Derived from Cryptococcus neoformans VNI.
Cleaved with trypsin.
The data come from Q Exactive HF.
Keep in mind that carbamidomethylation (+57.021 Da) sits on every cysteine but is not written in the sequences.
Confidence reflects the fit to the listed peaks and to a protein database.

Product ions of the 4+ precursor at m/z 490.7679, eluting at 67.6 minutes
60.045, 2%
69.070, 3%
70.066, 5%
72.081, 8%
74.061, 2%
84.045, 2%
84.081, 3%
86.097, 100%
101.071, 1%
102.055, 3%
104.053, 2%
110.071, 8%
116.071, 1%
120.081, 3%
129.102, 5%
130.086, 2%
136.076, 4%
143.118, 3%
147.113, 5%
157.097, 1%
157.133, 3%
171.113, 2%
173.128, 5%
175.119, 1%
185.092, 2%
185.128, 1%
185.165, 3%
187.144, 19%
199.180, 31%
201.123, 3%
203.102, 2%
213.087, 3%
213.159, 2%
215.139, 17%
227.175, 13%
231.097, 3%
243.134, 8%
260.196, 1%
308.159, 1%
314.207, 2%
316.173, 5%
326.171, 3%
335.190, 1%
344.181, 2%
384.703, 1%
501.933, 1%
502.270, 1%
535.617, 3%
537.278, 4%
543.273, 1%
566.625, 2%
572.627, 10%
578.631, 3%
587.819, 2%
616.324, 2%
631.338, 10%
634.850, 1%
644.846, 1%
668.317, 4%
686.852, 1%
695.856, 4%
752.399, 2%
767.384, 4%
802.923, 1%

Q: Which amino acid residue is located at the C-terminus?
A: Lysine, K.

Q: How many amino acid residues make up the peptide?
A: 18 residues.

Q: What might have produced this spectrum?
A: ILETIESHLGVHPGQTTK, 99%

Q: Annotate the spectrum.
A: {"immonium S": 60.045, "immonium P": 70.066, "immonium V": 72.081, "y1++": 74.061, "immonium E-H2O": 84.045, "immonium K-NH3": 84.081, "immonium L/I": 86.097, "immonium Q": 101.071, "immonium E": 102.055, "immonium H": 110.071, "y2-NH3++": 116.071, "y1-H2O": 129.102, "y1-NH3": 130.086, "internal LG-CO": 143.118, "y1": 147.113, "internal GV": 157.097, "internal LG": 171.113, "internal TT-H2O": 185.092, "internal TI-CO": 187.144, "a2": 199.180, "internal TT": 203.102, "internal ET-H2O": 213.087, "internal TI": 215.139, "b2": 227.175, "internal ET": 231.097, "internal LE": 243.134, "y6++": 316.173, "internal LET-H2O": 326.171, "internal LET": 344.181, "y7++": 384.703, "y14+++": 501.933, "y14+++ 13C": 502.270, "y15+++": 535.617, "y16+++": 578.631, "y11++": 587.819, "y17+++": 616.324, "y6": 631.338, "y13-H2O++": 686.852, "y13++": 695.856, "y14++": 752.399, "y15++": 802.923}

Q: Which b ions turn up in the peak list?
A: b2.

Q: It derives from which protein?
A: NADH dehydrogenase (Ubiquinone) flavoprotein 2 (CNAG_01470, J9VT93), residues 147 to 164.